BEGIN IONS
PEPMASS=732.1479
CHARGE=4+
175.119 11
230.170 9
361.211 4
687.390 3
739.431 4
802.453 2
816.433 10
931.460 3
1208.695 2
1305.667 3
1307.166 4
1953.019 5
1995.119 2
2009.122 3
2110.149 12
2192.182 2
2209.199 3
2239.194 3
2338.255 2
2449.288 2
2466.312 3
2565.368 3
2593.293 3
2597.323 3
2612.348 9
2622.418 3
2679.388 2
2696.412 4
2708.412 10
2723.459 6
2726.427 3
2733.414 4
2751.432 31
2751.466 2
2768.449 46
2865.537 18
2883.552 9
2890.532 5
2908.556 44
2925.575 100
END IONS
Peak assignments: 175.119 is y1 +R | 687.390 is y5 | 816.433 is y6 +E | 931.460 is y7 +D | 2009.122 is y12 | 2209.199 is y14 +AE | 2565.368 is y17 +VQE | 361.211 is b1 +[TMT6plex]-M | 1995.119 is b11 | 2110.149 is b12 +D | 2239.194 is b13 +E | 2338.255 is b14 +V | 2466.312 is b15 +Q | 2622.418 is b16 +R | 2751.466 is b17 +E | 2192.182 is y14-NH3 | 2449.288 is b15-NH3 | 2723.459 is a17 | 2925.575 is precursor | 230.170 is tag ion
Rank 1: [TMT6plex]-MVQEAEK[TMT6plex]YK[TMT6plex]AEDEVQRER
Chance of being right: 99%
Molecular formula: C117[13C]12H212N31[15N]3O40S
Monoisotopic mass: 2924.5634 Da
Mass error: -0.3 ppm
Matched intensity: 47%
Backbone bonds with an ion: 10 of 17
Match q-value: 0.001
Species: Homo sapiens
Measured neutral mass: 2924.562 Da
Order not fixed by the main ion series: V2-E4, A5-E6, K7-E11

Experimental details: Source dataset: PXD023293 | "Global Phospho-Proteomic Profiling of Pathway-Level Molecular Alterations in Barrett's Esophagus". Sample source (organism): Homo sapiens. Biopsies lysed in 8 M urea, homogenized, reduced/alkylated, trypsin digested, TMT-11plex labelled and pooled; offline reverse-phase fractionation (discovery cohort); TiO2 phosphopeptide enrichment; Easy nLC 1200 nanoflow LC on Q Exactive HF-X, HCD; MaxQuant search. Sample conditions: material: esophageal biopsy; multiplexed: Barrett's esophagus, paired adjacent normal and non-Barrett's control biopsies. The protease used was trypsin. Instrument used: Q Exactive HF-X. Processing: isotope clusters collapsed and converted to charge 1; other peaks left as measured.